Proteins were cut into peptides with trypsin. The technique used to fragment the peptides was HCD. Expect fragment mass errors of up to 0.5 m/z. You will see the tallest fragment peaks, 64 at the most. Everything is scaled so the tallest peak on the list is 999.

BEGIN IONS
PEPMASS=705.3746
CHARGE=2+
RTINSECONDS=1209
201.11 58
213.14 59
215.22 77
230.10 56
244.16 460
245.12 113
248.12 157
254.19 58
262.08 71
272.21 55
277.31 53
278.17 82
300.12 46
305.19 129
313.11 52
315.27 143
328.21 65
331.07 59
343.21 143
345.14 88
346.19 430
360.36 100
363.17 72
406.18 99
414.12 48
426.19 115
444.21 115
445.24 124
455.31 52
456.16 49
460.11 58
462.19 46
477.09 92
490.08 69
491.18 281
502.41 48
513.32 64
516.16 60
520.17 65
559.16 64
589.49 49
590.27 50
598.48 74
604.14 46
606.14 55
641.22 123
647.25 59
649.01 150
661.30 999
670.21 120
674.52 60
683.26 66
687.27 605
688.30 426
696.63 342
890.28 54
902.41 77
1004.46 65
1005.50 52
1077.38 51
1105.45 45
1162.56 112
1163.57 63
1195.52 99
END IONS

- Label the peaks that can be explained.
  y(2) +TK at 248.12, y(3) +G at 305.19, y(4) +T at 406.18, y(5) +N at 520.17, y(10) at 1195.52, y(11)²⁺ +T at 649.01, b(2) +LT at 215.22, b(4) +YI at 491.18, b(5) +R at 647.25, b(7) +NE at 890.28, b(8) +N at 1004.46, b(9) +T at 1105.45, b(10) +G at 1162.56, y(2)-H2O at 230.10, y(8)-NH3 at 902.41, p-H2O²⁺ at 696.63, b(8) iso1 at 1005.50, b(10) iso1 at 1163.57

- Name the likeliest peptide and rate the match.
  LTYIRNENTGTK 99%

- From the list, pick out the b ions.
  b2, b4, b5, b7, b8, b9 and b10.

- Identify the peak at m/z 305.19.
  Peak m/z 305.19 -> y(3): the last 3 residues (GTK), charge 1+.

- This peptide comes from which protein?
  Uracil phosphoribosyltransferase (upp, P39149), residues 16 to 27.